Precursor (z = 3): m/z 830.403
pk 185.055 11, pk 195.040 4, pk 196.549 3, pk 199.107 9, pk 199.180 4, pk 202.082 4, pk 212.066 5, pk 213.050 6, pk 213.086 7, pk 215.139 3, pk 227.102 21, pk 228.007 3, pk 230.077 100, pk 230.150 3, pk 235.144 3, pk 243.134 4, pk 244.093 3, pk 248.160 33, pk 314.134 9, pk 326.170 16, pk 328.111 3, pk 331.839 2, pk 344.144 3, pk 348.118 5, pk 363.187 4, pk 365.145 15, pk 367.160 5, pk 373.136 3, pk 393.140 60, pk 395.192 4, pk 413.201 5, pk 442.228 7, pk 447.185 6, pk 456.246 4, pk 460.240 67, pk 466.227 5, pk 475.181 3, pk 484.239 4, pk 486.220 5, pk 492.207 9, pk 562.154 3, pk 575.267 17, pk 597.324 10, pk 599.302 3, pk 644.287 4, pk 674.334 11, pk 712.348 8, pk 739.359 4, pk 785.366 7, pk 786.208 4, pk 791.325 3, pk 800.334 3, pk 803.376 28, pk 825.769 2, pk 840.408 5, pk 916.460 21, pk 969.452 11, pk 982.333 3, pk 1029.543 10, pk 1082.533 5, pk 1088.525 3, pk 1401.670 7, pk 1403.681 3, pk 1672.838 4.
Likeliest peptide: DNYVPEVSALDQELIEVDPDTK
Match confidence: 0.99
Modifications: none; Explained intensity: 81%; Bond coverage: 13 of 21; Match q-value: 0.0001; Source protein: Small ribosomal subunit protein eS17 (RPS17, A0A671TND0); Taxon: Sparus aurata; Observed mass: 2488.187 Da
Fragment ions: 230.08 (b2), 460.24 (y4), 393.14 (b3), 248.16 (y2), 803.38 (y7), 227.10 (internal PE), 916.46 (y8), 575.27 (y5), 326.17 (internal VPE), 365.15 (a3), 674.33 (y6), 1029.54 (y9), 597.32 (internal PEVSAL), 492.21 (b4), 314.13 (internal PDT), 199.11 (internal PE-CO), 1401.67 (y12), 785.37 (y7-H2O), 213.09 (internal DP), 442.23 (y4-H2O), 213.05 (b2-NH3), 486.22 (internal LDQE), 212.07 (b2-H2O), 413.20 (internal PEVS), 243.13 (internal EL), 202.08 (a2), 1672.84 (y15), 484.24 (internal PEVSA), 363.19 (y3), 475.18 (b4-NH3), 328.11 (internal DPD), 1088.53 (b10), 244.09 (internal DQ), 344.14 (internal EVD), 215.14 (internal EL-CO), 230.15 (y2-H2O), 373.14 (internal DQE)

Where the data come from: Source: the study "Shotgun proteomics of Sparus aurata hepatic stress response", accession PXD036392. Sample from Sparus aurata. The sample: material: liver; trial: net handling; time: 45 days. Proteins were digested with trypsin. Acquisition instrument: Q Exactive.